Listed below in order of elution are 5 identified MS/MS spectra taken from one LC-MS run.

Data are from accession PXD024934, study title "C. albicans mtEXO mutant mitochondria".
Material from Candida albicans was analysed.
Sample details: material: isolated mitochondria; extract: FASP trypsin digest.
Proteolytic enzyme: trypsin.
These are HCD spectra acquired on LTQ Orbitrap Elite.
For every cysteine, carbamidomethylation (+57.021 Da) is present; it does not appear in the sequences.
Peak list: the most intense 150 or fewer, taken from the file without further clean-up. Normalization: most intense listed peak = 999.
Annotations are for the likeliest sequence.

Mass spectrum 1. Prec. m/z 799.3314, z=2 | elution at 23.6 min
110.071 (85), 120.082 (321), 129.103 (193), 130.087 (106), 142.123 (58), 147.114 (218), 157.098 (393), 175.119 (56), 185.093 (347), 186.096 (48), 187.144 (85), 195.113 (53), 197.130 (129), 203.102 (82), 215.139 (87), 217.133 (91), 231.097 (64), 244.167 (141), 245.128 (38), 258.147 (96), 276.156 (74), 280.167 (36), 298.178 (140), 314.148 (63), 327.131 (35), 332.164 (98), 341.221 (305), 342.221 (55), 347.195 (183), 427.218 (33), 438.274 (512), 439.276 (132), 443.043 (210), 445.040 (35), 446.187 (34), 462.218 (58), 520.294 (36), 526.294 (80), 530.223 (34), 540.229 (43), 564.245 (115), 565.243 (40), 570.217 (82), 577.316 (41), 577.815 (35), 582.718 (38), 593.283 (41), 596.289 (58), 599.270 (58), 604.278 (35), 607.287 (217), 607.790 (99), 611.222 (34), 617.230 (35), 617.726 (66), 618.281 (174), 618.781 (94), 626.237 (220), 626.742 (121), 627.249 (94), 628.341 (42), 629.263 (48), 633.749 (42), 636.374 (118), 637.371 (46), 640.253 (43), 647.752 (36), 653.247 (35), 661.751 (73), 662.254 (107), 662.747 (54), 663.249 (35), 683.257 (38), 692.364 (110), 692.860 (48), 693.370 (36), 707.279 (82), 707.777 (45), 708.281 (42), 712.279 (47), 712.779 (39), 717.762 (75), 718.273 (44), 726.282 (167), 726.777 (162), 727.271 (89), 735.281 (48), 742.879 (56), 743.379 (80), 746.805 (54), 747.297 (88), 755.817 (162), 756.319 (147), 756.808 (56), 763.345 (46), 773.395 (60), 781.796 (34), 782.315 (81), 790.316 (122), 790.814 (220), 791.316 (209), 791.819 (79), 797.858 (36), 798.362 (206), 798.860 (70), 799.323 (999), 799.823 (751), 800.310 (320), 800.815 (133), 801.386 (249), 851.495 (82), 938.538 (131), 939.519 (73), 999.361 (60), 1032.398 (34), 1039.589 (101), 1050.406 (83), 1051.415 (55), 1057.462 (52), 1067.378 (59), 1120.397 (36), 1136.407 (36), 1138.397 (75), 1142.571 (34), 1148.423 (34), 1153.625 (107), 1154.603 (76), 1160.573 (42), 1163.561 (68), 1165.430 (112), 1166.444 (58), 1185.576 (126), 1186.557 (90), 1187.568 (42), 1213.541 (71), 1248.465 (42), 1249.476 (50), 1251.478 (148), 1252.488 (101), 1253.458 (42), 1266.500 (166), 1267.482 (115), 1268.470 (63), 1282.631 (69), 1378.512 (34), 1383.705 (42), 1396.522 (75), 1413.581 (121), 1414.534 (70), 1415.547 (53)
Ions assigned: 110.071 imm H; 120.082 imm F; 129.103 y1-H2O; 130.087 y1-NH3; 147.114 y1; 157.098 a2; 185.093 b2; 186.096 b2 13C; 217.133 int(PF-CO); 245.128 int(PF); 258.147 y2-H2O; 276.156 y2; 314.148 b3-H2O; 332.164 b3; 347.195 y3; 462.218 y4; 570.217 b5; 599.270 y5; 617.230 b11-H2O 2+; 617.726 b11-NH3 2+; 626.237 b11 2+; 626.742 b11 2+ 13C; 627.249 b11 2+ 13C2; 633.749 y11 2+; 653.247 b12-NH3 2+; 661.751 b12 2+; 662.254 b12 2+ 13C; 707.279 y12 2+; 707.777 y12 2+ 13C; 708.281 y12 2+ 13C2; 717.762 b13-NH3 2+; 726.282 b13 2+; 726.777 b13 2+ 13C; 746.805 y13-H2O 2+; 747.297 y13-NH3 2+; 755.817 y13 2+; 756.319 y13 2+ 13C; 790.316 prec-H2O 2+; 790.814 prec-NH3 2+; 791.316 prec-NH3 2+ 13C; 791.819 prec-NH3 2+ 13C2; 999.361 b9; 1148.423 y10-NH3; 1165.430 y10; 1248.465 y11-H2O; 1249.476 y11-NH3; 1251.478 b11; 1252.488 b11 13C; 1266.500 y11; 1396.522 y12-NH3; 1413.581 y12
Likeliest peptide: SPFTDSNNNHDAEK plus a sodium ion in place of a proton (+21.982 Da), site not determined
Posterior probability: 0.90
Other contenders: -

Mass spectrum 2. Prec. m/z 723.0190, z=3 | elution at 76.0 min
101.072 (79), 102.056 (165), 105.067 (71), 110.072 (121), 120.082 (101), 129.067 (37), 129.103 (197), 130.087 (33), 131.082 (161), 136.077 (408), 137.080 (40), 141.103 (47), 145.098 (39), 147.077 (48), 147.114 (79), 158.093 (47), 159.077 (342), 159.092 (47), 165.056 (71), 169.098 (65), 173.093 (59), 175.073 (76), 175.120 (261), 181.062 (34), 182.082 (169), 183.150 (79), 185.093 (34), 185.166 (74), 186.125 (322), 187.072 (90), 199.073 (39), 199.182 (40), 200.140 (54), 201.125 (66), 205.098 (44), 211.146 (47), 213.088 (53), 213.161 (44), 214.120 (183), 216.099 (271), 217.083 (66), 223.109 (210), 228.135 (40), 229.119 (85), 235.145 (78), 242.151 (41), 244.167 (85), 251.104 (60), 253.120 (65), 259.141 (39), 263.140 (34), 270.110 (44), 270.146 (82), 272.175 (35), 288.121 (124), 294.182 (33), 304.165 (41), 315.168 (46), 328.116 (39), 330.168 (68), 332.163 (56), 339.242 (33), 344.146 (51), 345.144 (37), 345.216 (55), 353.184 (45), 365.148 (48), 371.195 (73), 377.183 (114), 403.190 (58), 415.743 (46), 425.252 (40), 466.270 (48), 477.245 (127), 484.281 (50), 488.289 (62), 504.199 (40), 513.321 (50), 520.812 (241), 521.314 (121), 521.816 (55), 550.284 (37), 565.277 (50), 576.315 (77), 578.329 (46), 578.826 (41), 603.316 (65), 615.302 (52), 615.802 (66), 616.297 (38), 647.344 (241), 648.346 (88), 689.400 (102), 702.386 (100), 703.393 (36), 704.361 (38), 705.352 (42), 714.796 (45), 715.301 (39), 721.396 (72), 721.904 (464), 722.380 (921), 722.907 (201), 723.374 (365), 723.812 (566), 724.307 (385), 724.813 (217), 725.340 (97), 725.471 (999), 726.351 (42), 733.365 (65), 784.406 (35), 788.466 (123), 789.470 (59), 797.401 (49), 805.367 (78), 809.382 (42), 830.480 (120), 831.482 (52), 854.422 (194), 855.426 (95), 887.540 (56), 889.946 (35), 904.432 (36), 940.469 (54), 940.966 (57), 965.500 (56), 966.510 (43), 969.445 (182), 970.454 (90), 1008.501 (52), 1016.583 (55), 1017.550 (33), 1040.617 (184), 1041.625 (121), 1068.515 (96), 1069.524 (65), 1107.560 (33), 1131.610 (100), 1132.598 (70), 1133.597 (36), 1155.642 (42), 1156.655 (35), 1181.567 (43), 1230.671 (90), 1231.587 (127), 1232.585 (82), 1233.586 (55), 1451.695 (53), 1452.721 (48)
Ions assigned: 101.072 imm Q; 102.056 imm E; 110.072 imm H; 131.082 a2; 136.077 imm Y; 137.080 imm Y 13C; 159.077 b2; 182.082 y1; 253.120 y2; 270.110 b3-H2O; 288.121 b3; 504.199 b5; 647.344 y6; 648.346 y6 13C; 784.406 y7; 809.382 b15 2+; 889.946 y16 2+; 940.469 y17 2+; 940.966 y17 2+ 13C; 1008.501 y9; 1107.560 y10; 1451.695 y13
Likeliest peptide: TGETDLVSEQVSHHPPVTAY
Posterior probability: 0.90
Other contenders: -
Formula: C94H143N25O34; Mass error: +5.6 ppm; Intensity explained: 16%; Protein: Oxysterol-binding protein (OSH4, A0A1D8PHG1)

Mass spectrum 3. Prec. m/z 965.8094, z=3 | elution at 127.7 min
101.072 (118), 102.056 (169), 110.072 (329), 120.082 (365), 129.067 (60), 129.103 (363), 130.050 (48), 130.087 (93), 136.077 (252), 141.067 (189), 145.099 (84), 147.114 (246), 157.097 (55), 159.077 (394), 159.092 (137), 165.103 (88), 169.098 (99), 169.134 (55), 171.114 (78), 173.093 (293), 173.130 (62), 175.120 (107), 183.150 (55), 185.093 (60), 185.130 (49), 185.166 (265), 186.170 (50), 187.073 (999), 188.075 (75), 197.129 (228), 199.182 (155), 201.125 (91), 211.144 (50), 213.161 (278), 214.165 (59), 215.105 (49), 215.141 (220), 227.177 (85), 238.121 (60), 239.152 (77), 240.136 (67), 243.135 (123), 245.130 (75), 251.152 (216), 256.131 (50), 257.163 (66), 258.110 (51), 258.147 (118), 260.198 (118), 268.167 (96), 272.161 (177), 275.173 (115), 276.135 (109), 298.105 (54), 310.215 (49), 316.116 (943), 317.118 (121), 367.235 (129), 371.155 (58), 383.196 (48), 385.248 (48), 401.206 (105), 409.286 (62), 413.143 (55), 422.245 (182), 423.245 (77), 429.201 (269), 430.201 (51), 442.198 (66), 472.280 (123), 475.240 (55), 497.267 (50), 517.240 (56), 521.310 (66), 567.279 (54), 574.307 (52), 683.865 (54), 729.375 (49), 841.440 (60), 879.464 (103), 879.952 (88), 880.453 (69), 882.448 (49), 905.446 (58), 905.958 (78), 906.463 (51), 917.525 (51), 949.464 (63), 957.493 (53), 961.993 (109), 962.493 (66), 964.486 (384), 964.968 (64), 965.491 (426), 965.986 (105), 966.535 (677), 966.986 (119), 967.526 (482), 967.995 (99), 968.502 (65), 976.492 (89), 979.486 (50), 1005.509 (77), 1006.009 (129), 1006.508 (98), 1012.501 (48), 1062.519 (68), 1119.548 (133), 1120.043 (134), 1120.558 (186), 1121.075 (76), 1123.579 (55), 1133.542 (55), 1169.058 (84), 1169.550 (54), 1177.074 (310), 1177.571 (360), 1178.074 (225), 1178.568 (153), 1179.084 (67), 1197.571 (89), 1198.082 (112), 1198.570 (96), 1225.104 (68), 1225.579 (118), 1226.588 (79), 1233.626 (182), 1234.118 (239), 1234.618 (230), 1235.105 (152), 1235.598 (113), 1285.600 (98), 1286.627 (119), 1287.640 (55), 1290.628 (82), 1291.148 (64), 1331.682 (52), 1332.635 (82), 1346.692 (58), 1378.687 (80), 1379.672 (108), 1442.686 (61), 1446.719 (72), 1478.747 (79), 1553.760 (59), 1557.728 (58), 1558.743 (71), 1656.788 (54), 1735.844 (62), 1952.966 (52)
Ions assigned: 101.072 imm Q; 102.056 imm E; 120.082 imm F; 129.103 y1-H2O; 130.087 y1-NH3; 136.077 imm Y; 147.114 y1; 159.077 a2; 159.092 imm W; 187.073 b2; 188.075 b2 13C; 257.163 y2-H2O; 258.147 y2-NH3; 275.173 y2; 298.105 b3-H2O; 316.116 b3; 317.118 b3 13C; 401.206 a4; 422.245 y3; 423.245 y3 13C; 429.201 b4; 430.201 b4 13C; 521.310 y4; 683.865 y11 2+; 905.446 y14 2+; 961.993 y15 2+; 962.493 y15 2+ 13C; 1005.509 y16 2+; 1006.009 y16 2+ 13C; 1006.508 y16 2+ 13C2; 1062.519 y17 2+; 1119.548 y18 2+; 1120.043 y18 2+ 13C; 1123.579 y9; 1177.074 y19 2+; 1177.571 y19 2+ 13C; 1178.074 y19 2+ 13C2; 1178.568 y19 2+ 13C3; 1225.104 y20-NH3 2+; 1233.626 y20 2+; 1234.118 y20 2+ 13C; 1234.618 y20 2+ 13C2
Likeliest peptide: GEEIIDNNSIEQWSRPDVYQVFQK picked at isotope +1
Posterior probability: 0.99
Other contenders: -
Formula: C128H192N34O43; Intensity explained: 42%; Protein: Metalloendopeptidase (PRD1, Q5A2A7)

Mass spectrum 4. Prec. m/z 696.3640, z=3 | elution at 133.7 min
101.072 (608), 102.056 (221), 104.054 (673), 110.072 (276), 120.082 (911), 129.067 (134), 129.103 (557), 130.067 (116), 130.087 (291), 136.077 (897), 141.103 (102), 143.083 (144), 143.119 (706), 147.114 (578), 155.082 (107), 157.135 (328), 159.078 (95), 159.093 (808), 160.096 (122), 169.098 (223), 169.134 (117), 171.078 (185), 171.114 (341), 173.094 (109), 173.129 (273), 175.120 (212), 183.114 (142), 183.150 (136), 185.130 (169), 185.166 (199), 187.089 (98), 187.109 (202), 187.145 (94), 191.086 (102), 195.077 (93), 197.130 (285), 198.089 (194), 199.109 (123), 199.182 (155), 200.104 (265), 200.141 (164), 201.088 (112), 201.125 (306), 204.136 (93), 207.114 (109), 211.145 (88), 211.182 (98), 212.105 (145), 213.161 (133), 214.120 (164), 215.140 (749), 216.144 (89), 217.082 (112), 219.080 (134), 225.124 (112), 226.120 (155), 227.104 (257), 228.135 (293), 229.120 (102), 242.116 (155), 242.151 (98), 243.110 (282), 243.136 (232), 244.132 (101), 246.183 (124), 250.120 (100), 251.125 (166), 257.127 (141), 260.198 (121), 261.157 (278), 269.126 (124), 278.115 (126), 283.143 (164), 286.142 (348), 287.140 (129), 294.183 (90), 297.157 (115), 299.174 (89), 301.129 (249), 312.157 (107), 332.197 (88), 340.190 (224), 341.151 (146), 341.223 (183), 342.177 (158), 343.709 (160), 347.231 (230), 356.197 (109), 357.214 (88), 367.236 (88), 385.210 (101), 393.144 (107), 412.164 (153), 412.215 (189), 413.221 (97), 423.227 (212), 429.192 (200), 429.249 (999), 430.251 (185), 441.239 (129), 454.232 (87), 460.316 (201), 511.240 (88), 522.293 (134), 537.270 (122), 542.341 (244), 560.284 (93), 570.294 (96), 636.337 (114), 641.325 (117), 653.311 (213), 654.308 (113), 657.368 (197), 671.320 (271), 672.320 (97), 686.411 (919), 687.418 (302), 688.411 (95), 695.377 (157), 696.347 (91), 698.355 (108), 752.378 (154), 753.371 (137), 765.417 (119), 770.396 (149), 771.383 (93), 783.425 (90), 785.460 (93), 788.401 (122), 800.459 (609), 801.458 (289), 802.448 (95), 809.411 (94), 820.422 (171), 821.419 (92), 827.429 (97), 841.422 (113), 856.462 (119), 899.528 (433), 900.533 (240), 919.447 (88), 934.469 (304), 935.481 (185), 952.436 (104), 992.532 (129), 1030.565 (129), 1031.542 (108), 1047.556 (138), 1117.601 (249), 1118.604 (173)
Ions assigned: 101.072 imm Q; 102.056 a1; 104.054 imm M; 129.103 y1-H2O; 130.087 y1-NH3; 147.114 y1; 159.093 imm W; 160.096 imm W 13C; 215.140 a2; 216.144 a2 13C; 225.124 b2-H2O; 243.136 b2; 246.183 y2; 299.174 int(QVA); 340.190 int(PEL); 342.177 int(NQV); 343.709 y6 2+; 347.231 y3; 429.192 int(WNQ); 441.239 int(PELT); 454.232 int(NPEL); 460.316 y4; 653.311 b5-H2O; 671.320 b5; 672.320 b5 13C; 686.411 y6; 687.418 y6 13C; 752.378 b6-H2O; 753.371 b6-NH3; 770.396 b6; 783.425 y7-NH3; 800.459 y7; 801.458 y7 13C; 820.422 y15-H2O 2+; 841.422 b7; 899.528 y8; 900.533 y8 13C; 1030.565 y9; 1117.601 y10; 1118.604 y10 13C
Likeliest peptide: EIWNQVAQSMVNPELTVK picked at isotope +1
Posterior probability: 0.99
Other contenders: -
Formula: C92H148N24O29S; Intensity explained: 37%; Protein: Uncharacterized protein (CAALFM_C405310WA, A0A1D8PMA4)

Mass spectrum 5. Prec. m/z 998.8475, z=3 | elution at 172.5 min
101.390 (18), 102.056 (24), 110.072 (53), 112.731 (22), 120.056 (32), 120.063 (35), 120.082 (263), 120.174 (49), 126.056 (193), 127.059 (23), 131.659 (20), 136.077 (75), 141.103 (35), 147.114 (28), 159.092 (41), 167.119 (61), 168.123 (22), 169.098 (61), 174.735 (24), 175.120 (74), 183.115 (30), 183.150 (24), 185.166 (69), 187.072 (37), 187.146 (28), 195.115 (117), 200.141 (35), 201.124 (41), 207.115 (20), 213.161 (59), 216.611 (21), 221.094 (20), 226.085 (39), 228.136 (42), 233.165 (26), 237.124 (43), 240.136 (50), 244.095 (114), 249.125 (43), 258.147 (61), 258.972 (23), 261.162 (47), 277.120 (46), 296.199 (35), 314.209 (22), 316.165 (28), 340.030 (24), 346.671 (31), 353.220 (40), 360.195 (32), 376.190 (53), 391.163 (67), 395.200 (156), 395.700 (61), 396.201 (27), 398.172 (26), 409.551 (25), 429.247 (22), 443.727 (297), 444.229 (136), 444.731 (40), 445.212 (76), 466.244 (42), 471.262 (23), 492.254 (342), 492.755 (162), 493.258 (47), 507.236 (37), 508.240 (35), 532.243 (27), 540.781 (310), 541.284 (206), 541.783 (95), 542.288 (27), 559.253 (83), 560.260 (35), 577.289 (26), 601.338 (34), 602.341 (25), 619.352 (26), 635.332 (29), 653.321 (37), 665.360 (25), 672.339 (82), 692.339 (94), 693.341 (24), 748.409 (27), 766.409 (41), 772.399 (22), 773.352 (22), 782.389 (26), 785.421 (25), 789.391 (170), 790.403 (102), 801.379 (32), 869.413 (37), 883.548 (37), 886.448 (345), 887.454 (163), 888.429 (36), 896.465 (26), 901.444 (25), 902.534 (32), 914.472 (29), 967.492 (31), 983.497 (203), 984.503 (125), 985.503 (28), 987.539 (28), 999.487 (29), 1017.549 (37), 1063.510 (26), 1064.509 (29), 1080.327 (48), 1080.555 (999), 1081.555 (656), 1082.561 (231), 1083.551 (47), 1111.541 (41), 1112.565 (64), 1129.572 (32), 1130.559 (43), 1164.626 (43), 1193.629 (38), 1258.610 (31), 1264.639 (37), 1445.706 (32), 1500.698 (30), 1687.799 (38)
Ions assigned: 102.056 imm E; 120.082 imm F; 136.077 imm Y; 141.103 int(PA-CO); 167.119 int(PP-CO); 169.098 int(PA); 175.120 y1; 183.115 int(SL-H2O); 195.115 int(PP); 200.141 int(NL-CO); 201.124 int(SL); 226.085 int(EN-H2O); 228.136 int(NL); 233.165 int(LF-CO); 240.136 b3-H2O; 244.095 int(EN); 249.125 int(FT); 258.147 b3; 261.162 int(LF); 277.120 int(FE); 316.165 int(PAF); 346.671 y5 2+; 353.220 b4-H2O; 391.163 int(FEN); 395.200 y6 2+; 395.700 y6 2+ 13C; 396.201 y6 2+ 13C2; 443.727 y7 2+; 444.229 y7 2+ 13C; 444.731 y7 2+ 13C2; 445.212 int(EPAF); 466.244 y3; 492.254 y8 2+; 492.755 y8 2+ 13C; 493.258 y8 2+ 13C2; 540.781 y9 2+; 541.284 y9 2+ 13C; 541.783 y9 2+ 13C2; 542.288 y9 2+ 13C3; 559.253 int(PAFEN); 560.260 int(PAFEN) 13C; 601.338 b6-H2O; 602.341 b6-H2O 13C; 619.352 b6; 672.339 int(PAFENL); 692.339 y5; 693.341 y5 13C; 748.409 b7-H2O; 766.409 b7; 789.391 y6; 869.413 y7-NH3; 886.448 y7; 887.454 y7 13C; 983.497 y8; 984.503 y8 13C; 985.503 y8 13C2; 1080.555 y9; 1081.555 y9 13C; 1082.561 y9 13C2; 1111.541 b10-H2O; 1129.572 b10; 1193.629 y10; 1687.799 b15
Likeliest peptide: LGSLFTFFSEPAFENLLPPPPPEQYR picked at isotope +1
Posterior probability: 0.95
Other contenders: -
Formula: C144H205N31O39; Intensity explained: 75%; Protein: Mitochondrial import inner membrane translocase subunit TIM50 (TIM50, Q59W44)